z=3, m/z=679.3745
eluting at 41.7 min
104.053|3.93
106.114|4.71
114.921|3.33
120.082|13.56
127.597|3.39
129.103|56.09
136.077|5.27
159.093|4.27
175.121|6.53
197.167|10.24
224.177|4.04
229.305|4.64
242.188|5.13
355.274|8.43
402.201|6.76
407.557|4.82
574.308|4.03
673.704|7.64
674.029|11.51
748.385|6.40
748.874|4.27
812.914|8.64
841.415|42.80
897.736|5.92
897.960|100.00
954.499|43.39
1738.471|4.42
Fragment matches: 175.121 -> y1 | 748.385 -> y12 2+ | 812.914 -> y13 2+ | 841.415 -> y14 2+ | 897.960 -> y15 2+ | 954.499 -> y16 2+ | 242.188 -> b2 | 355.274 -> b3 | 224.177 -> b2-H2O | 673.704 -> prec-NH3 3+ | 120.082 -> F immonium
Peptide candidates:
1. KIIGEEFIRVFEEEAAR 90%
Modifications: none | Formula: C92H146N24O28 | Matched intensity: 64% | Bonds covered: 6 of 16 | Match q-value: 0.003 | Precursor neutral mass: 2035.102 Da | Stretches of unproven order: E6-A16

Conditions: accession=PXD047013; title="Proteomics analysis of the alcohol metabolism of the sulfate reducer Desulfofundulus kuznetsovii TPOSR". Organism of origin: Desulfofundulus sp. TPOSR. The sample: strain: TPOSR (DSM 110707); genome: GCF_011393055.1; material: cells; treatment: lactate (20 mM) as electron donor; time: mid-exponential phase. Digestion enzyme: trypsin. The instrument in this experiment was Orbitrap Exploris 480; ions were fragmented by HCD.